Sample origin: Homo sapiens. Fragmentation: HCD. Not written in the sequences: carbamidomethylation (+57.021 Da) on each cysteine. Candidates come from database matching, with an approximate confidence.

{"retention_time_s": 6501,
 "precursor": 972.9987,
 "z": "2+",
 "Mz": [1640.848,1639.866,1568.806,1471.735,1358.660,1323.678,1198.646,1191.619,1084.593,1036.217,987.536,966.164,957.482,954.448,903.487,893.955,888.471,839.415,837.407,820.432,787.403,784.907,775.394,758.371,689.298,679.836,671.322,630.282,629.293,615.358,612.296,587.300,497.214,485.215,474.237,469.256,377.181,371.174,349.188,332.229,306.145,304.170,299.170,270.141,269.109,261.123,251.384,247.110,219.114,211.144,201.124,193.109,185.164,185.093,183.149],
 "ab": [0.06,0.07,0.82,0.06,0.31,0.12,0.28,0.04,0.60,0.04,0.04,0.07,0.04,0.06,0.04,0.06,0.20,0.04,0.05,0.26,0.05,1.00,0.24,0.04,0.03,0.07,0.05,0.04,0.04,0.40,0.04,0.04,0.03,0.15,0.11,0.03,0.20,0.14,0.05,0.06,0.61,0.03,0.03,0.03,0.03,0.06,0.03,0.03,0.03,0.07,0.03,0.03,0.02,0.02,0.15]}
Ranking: {"SAFAPICNPVLCPWGKK": 0.99}
Elemental formula: C89H137N23O22S2; Protein match: S-formylglutathione hydrolase (ESD, P10768); Protein positions: 170-186; Observed mass: 1943.983 Da; Residues the ladder does not order: S1-A2, P13-W14, G15-K17
Identified fragments: 332.229 [y3] | 615.358 [y5] | 775.394 [y6] | 888.471 [y7] | 987.536 [y8] | 1084.593 [y9] | 1198.646 [y10] | 1358.660 [y11] | 679.836 [y11++] | 1471.735 [y12] | 1568.806 [y13] | 784.907 [y13++] | 1639.866 [y14] | 820.432 [y14++] | 893.955 [y15++] | 306.145 [b3] | 377.181 [b4] | 474.237 [b5] | 758.371 [y6-NH3] | 671.322 [y11-NH3++] | 349.188 [a4] | 183.149 [internal PI-CO] | 211.144 [internal PI] | 219.114 [internal AF] | 371.174 [internal PIC] | 469.256 [internal PWGK] | 485.215 [internal PICN]